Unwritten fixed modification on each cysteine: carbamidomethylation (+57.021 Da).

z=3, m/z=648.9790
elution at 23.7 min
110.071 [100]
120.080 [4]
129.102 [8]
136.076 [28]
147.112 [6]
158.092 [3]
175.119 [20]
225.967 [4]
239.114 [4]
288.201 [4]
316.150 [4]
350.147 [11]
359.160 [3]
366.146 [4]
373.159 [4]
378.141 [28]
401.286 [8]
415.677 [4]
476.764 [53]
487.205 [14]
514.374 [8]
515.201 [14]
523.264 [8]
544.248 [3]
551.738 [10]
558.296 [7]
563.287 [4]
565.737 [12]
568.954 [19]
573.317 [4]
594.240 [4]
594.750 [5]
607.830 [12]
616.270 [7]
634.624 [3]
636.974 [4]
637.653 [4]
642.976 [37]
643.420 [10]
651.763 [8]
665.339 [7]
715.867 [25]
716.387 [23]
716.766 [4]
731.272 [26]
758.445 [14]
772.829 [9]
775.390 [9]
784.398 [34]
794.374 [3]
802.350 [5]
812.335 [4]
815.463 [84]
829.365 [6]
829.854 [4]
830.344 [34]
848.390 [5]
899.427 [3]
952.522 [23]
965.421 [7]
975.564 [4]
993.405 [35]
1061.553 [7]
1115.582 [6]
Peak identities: 175.119 = y1 +R, 288.201 = y2 +I, 401.286 = y3 +I, 514.374 = y4 +L, 643.420 = y5 +E, 758.445 = y6 +D, 815.463 = y7 +G, 952.522 = y8 +H, 476.764 = y8²⁺, 1115.582 = y9 +Y, 558.296 = y9²⁺, 607.830 = y10²⁺ +V, 665.339 = y11²⁺ +D, 715.867 = y12²⁺ +T, 784.398 = y13²⁺ +H, 523.264 = y13³⁺, 568.954 = y14³⁺ +H, 378.141 = b3 +[Gln->pyro-Glu]-QEH, 515.201 = b4 +H, 731.272 = b6 +TD, 366.146 = b6²⁺, 830.344 = b7 +V, 415.677 = b7²⁺, 993.405 = b8 +Y, 565.737 = b9²⁺ +H, 594.240 = b10²⁺ +G, 651.763 = b11²⁺ +D, 772.829 = b13²⁺ +EL, 829.365 = b14²⁺ +I, 158.092 = y1-NH3, 775.390 = y13-H2O²⁺, 812.335 = b7-H2O, 350.147 = a3, 487.205 = a4, 802.350 = a7, 642.976 = prec-H2O³⁺, 239.114 = HT internal, 316.150 = TDV internal, 110.071 = immonium H, 136.076 = immonium Y
Putative peptide: [Gln->pyro-Glu]-QEHHTDVYHGDELIIR, probability 99%
Modified residues: cyclisation to pyroglutamate on the N-terminus; Molecular formula: C85H125N25O28; Theoretical neutral mass: 1943.9126 Da; Mass error: +1.3 ppm; Intensity explained: 85%; Bonds covered: 14 of 15; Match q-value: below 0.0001; Residues whose order the peaks leave open: Q1-E2

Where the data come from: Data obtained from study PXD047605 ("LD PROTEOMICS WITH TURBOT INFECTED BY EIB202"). Species sampled: Scophthalmus maximus. Protein digestion was performed with trypsin. Instrument: Q Exactive HF, HCD.